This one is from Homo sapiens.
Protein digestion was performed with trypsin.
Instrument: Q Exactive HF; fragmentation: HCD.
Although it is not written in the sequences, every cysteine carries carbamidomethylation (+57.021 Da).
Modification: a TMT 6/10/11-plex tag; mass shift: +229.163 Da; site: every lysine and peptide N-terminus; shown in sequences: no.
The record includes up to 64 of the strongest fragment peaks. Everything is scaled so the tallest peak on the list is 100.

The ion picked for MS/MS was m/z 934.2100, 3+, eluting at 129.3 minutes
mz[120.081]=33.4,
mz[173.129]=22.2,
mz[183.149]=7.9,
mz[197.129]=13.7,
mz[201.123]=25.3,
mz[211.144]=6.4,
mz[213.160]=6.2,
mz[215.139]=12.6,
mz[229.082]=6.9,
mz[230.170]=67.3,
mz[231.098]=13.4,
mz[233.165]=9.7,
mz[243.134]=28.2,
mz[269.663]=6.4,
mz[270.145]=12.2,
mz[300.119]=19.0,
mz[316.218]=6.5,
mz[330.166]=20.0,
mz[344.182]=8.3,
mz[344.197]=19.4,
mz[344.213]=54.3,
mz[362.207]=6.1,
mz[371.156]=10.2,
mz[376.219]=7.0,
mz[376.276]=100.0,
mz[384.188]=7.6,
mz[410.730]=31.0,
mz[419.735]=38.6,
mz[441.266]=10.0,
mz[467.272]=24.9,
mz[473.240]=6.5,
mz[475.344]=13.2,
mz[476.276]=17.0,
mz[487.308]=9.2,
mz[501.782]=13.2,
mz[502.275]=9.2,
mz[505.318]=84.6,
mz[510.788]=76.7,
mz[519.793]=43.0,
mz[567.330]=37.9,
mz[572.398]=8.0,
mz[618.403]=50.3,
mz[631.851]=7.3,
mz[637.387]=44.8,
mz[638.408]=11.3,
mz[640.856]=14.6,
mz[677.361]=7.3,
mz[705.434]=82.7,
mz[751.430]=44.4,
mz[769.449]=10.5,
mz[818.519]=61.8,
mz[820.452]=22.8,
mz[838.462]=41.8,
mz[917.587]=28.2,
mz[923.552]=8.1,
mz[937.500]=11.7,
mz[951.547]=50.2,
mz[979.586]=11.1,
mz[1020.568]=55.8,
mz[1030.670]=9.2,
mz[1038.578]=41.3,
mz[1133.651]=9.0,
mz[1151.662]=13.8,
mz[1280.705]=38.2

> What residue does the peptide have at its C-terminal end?
Lysine (K)

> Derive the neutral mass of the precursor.
2799.608 Da [(m/z − 1.00728) × 3].

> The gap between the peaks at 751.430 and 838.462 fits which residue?
Here the gap is 87.032, a match for serine (S) with its residue mass of 87.032.

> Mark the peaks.
376.276 (y1); 505.318 (y2); 618.403 (y3); 705.434 (y4); 818.519 (y5); 917.587 (y6); 1030.670 (y7); 344.213 (b1); 441.266 (b2); 637.387 (b4); 751.430 (b5); 838.462 (b6); 951.547 (b7); 1038.578 (b8); 1151.662 (b9); 1280.705 (b10); 487.308 (y2-H2O); 820.452 (b6-H2O); 1020.568 (b8-H2O); 1133.651 (b9-H2O); 316.218 (a1); 923.552 (a7); 173.129 (internal-SL-CO); 197.129 (internal-PV); 201.123 (internal-SL); 213.160 (internal-LV); 215.139 (internal-LT); 231.098 (internal-TE); 243.134 (internal-LE); 330.166 (internal-SLE); 344.182 (internal-LTE); 344.197 (internal-FLT-H2O); 362.207 (internal-FLT); 120.081 (immonium F); 230.170 (tag ion)

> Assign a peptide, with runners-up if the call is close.
NPPVNSLSLEFLTELVISLEK, 99%

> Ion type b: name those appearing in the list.
b1, b2, b4, b5, b6, b7, b8, b9 and b10.